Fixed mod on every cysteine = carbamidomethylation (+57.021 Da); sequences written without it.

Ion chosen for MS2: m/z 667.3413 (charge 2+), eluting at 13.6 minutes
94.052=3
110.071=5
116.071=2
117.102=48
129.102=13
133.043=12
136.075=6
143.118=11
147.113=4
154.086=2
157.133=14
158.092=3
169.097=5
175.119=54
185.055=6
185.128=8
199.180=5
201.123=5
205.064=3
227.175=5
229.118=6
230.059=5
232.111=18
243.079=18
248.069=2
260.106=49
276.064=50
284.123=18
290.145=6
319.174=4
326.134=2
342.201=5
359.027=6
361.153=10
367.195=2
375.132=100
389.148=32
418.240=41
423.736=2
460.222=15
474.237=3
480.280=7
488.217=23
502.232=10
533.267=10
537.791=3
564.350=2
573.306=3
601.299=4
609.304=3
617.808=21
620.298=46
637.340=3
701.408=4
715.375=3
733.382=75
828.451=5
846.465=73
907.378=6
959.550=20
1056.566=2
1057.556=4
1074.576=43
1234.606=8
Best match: VCDIILSDKDR, probability 99%
Calculated monoisotopic mass: 1332.6708 Da; Error: -2.0 ppm; Matched intensity: 79%; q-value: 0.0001; Protein match: Aspartokinase (Cthe_1375, A3DF78); Protein positions: 20-30; Observed mass: 1332.668 Da; Order not shown by the fragments: none
Interpreted peaks: 175.119 -> y1 | 290.145 -> y2 | 418.240 -> y3 | 533.267 -> y4 | 620.298 -> y5 | 733.382 -> y6 | 367.195 -> y6 2+ | 846.465 -> y7 | 423.736 -> y7 2+ | 959.550 -> y8 | 480.280 -> y8 2+ | 1074.576 -> y9 | 537.791 -> y9 2+ | 1234.606 -> y10 | 617.808 -> y10 2+ | 260.106 -> b2 | 375.132 -> b3 | 488.217 -> b4 | 601.299 -> b5 | 158.092 -> y1-NH3 | 715.375 -> y6-H2O | 828.451 -> y7-H2O | 1056.566 -> y9-H2O | 1057.556 -> y9-NH3 | 232.111 -> a2 | 460.222 -> a4 | 573.306 -> a5 | 199.180 -> II-CO internal | 201.123 -> LS internal | 227.175 -> II internal | 229.118 -> DI internal | 248.069 -> CD-CO internal | 276.064 -> CD internal | 342.201 -> DII internal | 389.148 -> CDI internal | 502.232 -> CDII internal | 133.043 -> C(cam) immonium

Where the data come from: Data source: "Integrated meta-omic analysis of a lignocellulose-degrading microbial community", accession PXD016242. Conditions of this sample: organism: SEM1b microbial consortium (Ruminiclostridium thermocellum, Coprothermobacter proteolyticus, Methanothermobacter thermautotrophicus and others); material: cells from culture; medium: spruce cellulose medium; time: 18 h. The sample was digested using trypsin. Spectra from Q Exactive, fragmentation method HCD.